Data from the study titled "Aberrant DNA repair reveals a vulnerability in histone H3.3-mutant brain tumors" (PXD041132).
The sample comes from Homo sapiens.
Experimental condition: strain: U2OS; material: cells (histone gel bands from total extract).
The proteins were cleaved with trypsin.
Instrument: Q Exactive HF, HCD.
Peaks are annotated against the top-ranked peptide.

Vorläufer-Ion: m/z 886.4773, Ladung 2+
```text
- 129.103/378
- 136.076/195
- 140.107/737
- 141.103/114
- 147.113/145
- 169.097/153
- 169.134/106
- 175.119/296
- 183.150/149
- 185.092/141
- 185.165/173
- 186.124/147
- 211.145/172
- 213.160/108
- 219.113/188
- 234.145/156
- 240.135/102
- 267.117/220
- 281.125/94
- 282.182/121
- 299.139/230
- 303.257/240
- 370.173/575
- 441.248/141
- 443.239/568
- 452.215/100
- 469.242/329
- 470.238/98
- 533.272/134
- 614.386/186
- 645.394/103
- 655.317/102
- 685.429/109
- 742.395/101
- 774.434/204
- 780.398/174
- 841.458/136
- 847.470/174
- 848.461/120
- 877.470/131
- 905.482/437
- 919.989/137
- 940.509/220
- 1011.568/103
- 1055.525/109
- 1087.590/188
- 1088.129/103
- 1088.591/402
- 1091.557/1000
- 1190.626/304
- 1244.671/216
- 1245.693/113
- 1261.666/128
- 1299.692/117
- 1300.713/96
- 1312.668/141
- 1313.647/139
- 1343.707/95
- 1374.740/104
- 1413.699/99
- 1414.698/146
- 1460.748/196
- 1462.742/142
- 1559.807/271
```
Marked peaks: 129.103 [y1-H2O], 147.113 [y1], 185.165 [a2], 213.160 [b2], 370.173 [PSNA internal], 469.242 [PSNAV internal], 645.394 [y5], 655.317 [PSNAVW internal], 774.434 [y6], 780.398 [y13 2+], 877.470 [precursor-H2O 2+], 905.482 [y7], 1091.557 [y8], 1190.626 [y9], 1261.666 [y10], 1462.742 [y12], 1559.807 [y13]
Match: VLPSNAVWMENSK[Propionyl]LK
Confidence: 0.85
Other possibilities: other (0.15)
Mods: propionylation on K13; Formula: C80H130N20O23S; Intensity explained: 37%; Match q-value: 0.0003; Source protein: Acyl-coenzyme A thioesterase 9, mitochondrial (ACOT9, Q9Y305); Protein positions: 280-294; Observed mass: 1770.940 Da; Order taken from the database: V1-L2, S4-N5, N11-L14